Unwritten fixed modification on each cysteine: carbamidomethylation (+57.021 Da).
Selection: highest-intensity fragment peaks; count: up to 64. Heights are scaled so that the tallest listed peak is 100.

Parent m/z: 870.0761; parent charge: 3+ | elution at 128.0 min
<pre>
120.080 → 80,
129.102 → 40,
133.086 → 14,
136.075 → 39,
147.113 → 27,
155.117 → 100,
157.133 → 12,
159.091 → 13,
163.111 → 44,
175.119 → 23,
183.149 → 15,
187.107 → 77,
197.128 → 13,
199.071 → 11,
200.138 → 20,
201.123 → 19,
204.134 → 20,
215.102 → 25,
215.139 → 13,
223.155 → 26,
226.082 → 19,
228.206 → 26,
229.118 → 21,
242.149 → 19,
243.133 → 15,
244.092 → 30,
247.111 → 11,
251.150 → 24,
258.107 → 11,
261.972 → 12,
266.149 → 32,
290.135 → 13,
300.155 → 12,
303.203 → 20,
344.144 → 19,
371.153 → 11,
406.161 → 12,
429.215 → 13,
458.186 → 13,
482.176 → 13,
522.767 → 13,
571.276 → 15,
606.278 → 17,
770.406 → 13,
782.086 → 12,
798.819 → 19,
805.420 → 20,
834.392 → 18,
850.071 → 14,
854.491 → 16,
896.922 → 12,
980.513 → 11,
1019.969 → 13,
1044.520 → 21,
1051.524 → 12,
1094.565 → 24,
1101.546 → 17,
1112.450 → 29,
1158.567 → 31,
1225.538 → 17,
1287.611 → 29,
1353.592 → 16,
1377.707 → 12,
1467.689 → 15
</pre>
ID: DVENIM[Oxidation]VEEFVEGGPLDLFM[Oxidation]HR, probability 0.99
Mods: oxidation on M6 and oxidation on M20
Formula: C114H174N28O38S2
Precursor mass error: +3.0 ppm
Bond coverage: 11 of 21
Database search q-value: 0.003
Source protein: Tyrosine-protein kinase JAK1 (JAK1, P23458)
Protein positions: 660-681
Taxon: Homo sapiens
Order not fixed by the main ion series: D1-V2, M6-V11, P15-L16, D17-L18, F19-H21
Peak assignments: immonium F = 120.08, y1 = 175.12, a2 = 187.11, b2 = 215.10, internal EGG-H2O = 226.08, internal EGG = 244.09, b3 = 344.14, internal EEF = 406.16, b4 = 458.19, y8++ = 522.77, b5 = 571.28, y4 = 606.28, y6 = 834.39, y8 = 1044.52, y10-CH4SO = 1094.57, y9 = 1101.55, y10 = 1158.57, y11 = 1287.61

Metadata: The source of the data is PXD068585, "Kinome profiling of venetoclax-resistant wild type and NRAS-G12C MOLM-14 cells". The material is from Homo sapiens. The study asks how acute myeloid leukemia cells become resistant to venetoclax and gilteritinib, with RAS pathway stimulation as the suspected cause. Kinome profiling by multiplexed kinase inhibitor bead enrichment compared MOLM-14 cells with wild type or G12C-mutant NRAS, either treatment-naive or venetoclax resistant. Protein cleavage by trypsin. Acquisition details: instrument Q Exactive HF, fragmentation HCD.